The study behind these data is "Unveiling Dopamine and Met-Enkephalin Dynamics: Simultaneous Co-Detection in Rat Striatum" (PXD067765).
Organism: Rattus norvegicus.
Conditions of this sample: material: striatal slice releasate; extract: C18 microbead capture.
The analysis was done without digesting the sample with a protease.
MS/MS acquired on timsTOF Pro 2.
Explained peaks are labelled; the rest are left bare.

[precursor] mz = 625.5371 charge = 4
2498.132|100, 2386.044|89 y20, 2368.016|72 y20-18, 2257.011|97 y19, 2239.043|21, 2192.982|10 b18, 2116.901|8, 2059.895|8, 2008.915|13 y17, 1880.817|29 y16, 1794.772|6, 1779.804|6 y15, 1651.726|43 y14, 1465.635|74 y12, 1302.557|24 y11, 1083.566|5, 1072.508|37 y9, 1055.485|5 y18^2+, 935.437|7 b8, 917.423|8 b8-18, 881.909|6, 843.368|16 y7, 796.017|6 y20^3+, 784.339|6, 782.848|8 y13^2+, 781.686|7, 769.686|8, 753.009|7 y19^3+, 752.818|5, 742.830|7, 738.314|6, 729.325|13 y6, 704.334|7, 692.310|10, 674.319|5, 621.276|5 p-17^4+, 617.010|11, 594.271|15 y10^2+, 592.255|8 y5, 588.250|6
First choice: IEM(ox)TKTQSVYDDTKNHRESNS
Posterior probability: 0.99
Share of listed intensity explained: 72%